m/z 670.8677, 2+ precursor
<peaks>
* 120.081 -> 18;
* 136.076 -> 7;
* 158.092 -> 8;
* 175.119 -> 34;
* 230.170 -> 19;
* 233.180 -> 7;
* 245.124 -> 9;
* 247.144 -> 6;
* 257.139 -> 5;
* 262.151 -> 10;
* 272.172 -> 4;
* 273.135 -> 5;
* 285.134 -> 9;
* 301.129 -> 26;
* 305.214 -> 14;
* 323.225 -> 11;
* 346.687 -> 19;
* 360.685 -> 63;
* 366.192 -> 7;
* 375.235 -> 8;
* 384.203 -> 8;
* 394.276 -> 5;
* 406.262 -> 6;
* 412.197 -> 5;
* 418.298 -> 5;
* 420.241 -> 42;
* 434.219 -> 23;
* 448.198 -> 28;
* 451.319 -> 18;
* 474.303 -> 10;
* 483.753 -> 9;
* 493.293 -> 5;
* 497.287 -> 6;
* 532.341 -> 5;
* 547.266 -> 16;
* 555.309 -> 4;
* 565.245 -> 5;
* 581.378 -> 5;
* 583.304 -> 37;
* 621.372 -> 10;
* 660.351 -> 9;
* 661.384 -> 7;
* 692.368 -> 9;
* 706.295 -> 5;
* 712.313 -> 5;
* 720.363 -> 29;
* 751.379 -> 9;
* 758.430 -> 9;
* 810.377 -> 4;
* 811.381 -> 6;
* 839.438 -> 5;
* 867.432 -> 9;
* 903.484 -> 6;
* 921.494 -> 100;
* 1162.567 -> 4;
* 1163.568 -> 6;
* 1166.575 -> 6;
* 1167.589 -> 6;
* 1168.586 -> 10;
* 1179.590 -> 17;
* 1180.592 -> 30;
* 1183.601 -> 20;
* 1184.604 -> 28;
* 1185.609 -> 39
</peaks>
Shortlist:
* [+304.2071]-DYHFVISR: very strong
Chemical formula: C56[13C]7H94N14[15N]2O16
Cleavages seen: 7 of 7
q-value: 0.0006
Species: Rattus norvegicus
Residues whose order the peaks leave open: none
Annotation: 120.081 imm(F), 136.076 imm(Y), 158.092 y(1)-NH3, 175.119 y(1), 245.124 y(2)-NH3, 247.144 FV internal, 257.139 HF-CO internal, 262.151 y(2), 273.135 YH-CO internal, 285.134 HF internal, 301.129 YH internal, 305.214 cleaved tag, 375.235 y(3), 384.203 HFV internal, 420.241 b(1), 434.219 b(4) 2+, 448.198 YHF internal, 474.303 y(4), 483.753 b(5) 2+, 497.287 HFVI internal, 547.266 YHFV internal, 555.309 a(2), 583.304 b(2), 621.372 y(5), 692.368 a(3), 720.363 b(3), 758.430 y(6), 839.438 a(4), 867.432 b(4), 903.484 y(7)-H2O, 921.494 y(7)

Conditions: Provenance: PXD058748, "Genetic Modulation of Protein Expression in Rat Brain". The sample comes from Rattus norvegicus. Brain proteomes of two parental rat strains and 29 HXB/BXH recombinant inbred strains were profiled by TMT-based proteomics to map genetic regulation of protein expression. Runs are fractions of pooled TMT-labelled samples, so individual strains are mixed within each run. Recorded for this sample: material: whole brain. The peptides result from digestion with trypsin. Mass spectrometer: Orbitrap Fusion. Fragmentation method: HCD.